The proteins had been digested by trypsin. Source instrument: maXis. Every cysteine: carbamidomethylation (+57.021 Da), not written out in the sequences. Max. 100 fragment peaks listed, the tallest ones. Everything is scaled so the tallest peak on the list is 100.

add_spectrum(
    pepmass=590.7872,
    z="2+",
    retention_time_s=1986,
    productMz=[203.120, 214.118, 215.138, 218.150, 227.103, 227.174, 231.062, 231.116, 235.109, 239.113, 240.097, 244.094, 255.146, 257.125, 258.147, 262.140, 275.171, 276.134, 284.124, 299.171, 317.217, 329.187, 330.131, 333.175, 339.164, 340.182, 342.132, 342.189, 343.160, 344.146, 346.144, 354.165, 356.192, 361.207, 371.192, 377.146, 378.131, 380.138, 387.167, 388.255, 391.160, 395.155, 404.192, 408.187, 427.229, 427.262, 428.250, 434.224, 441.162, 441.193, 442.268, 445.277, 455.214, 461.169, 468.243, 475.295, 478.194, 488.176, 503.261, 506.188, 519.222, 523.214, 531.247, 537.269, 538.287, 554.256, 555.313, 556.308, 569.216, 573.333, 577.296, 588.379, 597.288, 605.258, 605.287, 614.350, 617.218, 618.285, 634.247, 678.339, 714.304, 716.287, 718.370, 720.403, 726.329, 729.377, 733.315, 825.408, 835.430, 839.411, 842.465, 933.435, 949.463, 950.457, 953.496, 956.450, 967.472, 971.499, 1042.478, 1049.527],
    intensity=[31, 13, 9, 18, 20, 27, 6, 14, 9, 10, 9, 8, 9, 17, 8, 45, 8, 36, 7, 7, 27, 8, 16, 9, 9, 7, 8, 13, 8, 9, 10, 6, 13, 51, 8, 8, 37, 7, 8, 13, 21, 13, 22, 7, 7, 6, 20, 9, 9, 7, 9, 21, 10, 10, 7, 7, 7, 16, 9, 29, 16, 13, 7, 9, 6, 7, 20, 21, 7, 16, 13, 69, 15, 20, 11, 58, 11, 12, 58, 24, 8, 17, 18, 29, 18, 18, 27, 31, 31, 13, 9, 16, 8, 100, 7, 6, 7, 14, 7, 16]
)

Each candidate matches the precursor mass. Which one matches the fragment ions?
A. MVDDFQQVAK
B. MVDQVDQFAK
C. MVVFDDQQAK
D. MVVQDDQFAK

Choice A, MVDDFQQVAK. Matching the b and y ions to the spectrum gives 11 for A, 6 for B, 4 for C and 4 for D.

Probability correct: 99%
Labelled peaks:
y_8 950.46
internal DDF 378.13
a_2 203.12
y_7 835.43
internal DDFQ 506.19
y_6 720.40
y_3 317.22
internal FQQ 404.19
y_5-NH3 556.31
y_4 445.28
internal DFQ 391.16
y_4-NH3 428.25
y_2 218.15
internal VDD 330.13
y_8-NH3 933.44
internal DFQQ 519.22
y_5 573.33
y_9 1049.53
b_2 231.12
internal QQV 356.19
b_4 461.17
b_3 346.14
internal FQQV 503.26
internal QQVA 427.23
internal QVA 299.17